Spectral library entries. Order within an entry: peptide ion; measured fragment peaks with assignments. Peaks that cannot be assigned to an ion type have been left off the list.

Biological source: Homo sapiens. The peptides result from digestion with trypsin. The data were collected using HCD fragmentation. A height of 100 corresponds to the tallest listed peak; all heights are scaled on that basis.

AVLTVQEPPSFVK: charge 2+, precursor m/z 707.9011
    mz 120.081, int 20.07, id imm F
    mz 129.103, int 19.95, id y1-H2O
    mz 143.118, int 31.16, id a2
    mz 147.113, int 21.83, id y1
    mz 171.113, int 55.23, id b2
    mz 173.129, int 12.13, id internal TV-CO
    mz 201.123, int 15.25, id internal TV
    mz 215.139, int 15.19, id internal LT
    mz 284.198, int 16.59, id b3
    mz 367.234, int 31.63, id b4-H2O
    mz 385.245, int 15.35, id b4
    mz 466.306, int 13.96, id b5-H2O
    mz 674.389, int 100.00, id y6
    mz 803.430, int 22.65, id y7
    mz 914.464, int 32.47, id y8-NH3
    mz 931.492, int 32.65, id y8
    mz 1030.560, int 23.69, id y9
    mz 1131.603, int 22.96, id y10
Conf.: very strong, 99%

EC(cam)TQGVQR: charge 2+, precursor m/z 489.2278
    mz 101.072, int 33.89, id imm Q
    mz 175.119, int 92.88, id y1
    mz 272.070, int 33.79, id b2-H2O
    mz 303.177, int 34.91, id y2
    mz 459.269, int 100.00, id y4
    mz 570.302, int 21.31, id y5-NH3
    mz 587.328, int 47.85, id y5
    mz 688.374, int 88.37, id y6
Conf.: very strong, 99%